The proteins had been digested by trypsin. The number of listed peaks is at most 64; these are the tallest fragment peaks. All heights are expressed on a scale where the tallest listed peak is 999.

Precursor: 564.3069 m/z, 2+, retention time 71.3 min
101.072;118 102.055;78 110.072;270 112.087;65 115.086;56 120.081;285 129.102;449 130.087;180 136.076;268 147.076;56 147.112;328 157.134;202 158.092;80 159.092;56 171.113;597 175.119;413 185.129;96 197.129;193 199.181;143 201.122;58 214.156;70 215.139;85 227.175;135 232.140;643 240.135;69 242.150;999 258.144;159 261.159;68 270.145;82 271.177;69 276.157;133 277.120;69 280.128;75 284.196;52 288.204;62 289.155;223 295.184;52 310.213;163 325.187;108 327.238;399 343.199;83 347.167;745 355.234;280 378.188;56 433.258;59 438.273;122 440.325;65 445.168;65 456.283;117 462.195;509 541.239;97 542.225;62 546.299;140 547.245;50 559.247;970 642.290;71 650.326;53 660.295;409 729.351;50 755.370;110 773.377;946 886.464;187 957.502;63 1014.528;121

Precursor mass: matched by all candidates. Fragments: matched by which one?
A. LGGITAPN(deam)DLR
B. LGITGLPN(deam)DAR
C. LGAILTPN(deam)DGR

Answer: C
How many b and y ions does each candidate match? 5 for A, 5 for B and 14 for C.

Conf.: very strong
Fragment ions:
m/z 242.15: b3
m/z 559.25: y5
m/z 773.38: y7
m/z 347.17: y3
m/z 232.14: y2
m/z 171.11: b2
m/z 462.20: y4
m/z 175.12: y1
m/z 660.30: y6
m/z 327.24: a4
m/z 355.23: b4
m/z 157.13: int AI-CO
m/z 197.13: int LT-H2O
m/z 886.46: y8
m/z 199.18: int IL-CO
m/z 227.18: int IL
m/z 1014.53: y10
m/z 755.37: y7-H2O
m/z 541.24: y5-H2O
m/z 185.13: int AI
m/z 215.14: int LT
m/z 158.09: y1-NH3
m/z 280.13: y5^2+
m/z 642.29: y6-H2O
m/z 214.16: a3
m/z 445.17: y4-NH3
m/z 112.09: imm. R-NH3
m/z 957.50: y9
m/z 542.23: y5-NH3
m/z 378.19: y7-H2O^2+